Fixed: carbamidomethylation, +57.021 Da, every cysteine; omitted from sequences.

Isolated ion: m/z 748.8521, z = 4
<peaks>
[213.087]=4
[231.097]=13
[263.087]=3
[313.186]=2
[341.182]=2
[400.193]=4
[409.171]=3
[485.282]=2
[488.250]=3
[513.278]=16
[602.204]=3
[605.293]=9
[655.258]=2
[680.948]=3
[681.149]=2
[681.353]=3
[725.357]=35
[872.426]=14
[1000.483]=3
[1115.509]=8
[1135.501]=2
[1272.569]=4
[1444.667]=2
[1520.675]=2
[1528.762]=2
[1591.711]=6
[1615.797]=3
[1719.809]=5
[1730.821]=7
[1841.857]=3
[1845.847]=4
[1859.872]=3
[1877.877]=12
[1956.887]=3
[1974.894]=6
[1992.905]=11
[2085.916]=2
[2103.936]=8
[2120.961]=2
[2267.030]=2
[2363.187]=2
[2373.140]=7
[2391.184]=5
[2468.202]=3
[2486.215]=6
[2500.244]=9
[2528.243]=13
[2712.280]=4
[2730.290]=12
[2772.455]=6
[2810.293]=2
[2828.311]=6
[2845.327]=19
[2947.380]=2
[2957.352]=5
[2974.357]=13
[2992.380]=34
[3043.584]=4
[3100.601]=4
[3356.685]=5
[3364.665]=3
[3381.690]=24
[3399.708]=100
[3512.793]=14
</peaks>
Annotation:
263.087  y2
602.204  y5
1135.501  y9
1272.569  y10
1520.675  y12
1591.711  y13
1719.809  y14
1877.877  y16
1992.905  y17
2120.961  y18
400.193  b4
513.278  b5
725.357  b7
872.426  b8
1000.483  b9
1115.509  b10
2391.184  b21
2528.243  b22
2730.290  b24
2845.327  b25
1859.872  y16-H2O
1974.894  y17-H2O
2103.936  y18-NH3
2712.280  b24-H2O
2828.311  b25-NH3
485.282  a5
2363.187  a21
2500.244  a22
2992.380  precursor
213.087  int. PD
Potential peptides:
* GRGELPDFQDGTKATFHYRTLHSDDE	high
PTMs: none; Chemical formula: C129H190N38O45; Theoretical neutral mass: 2991.3747 Da; Matched intensity: 49%; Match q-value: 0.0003; Protein's organism: Homo sapiens; Order not fixed by the main ion series: G1-E4, P6-D7, G11-T12, T15-F16, Y18-L21, S23-D24

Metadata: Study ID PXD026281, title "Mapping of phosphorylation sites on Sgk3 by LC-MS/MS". The sample analysed here came from Homo sapiens. Sample details: strain: HEK 293T cells (expression host); material: purified recombinant Sgk3 protein; extract: GluC digest. The digest was prepared with Glu-C. The mass spectrometer used for acquisition was Q Exactive. Fragments with a clear isotope pattern were recalculated as singly charged ions.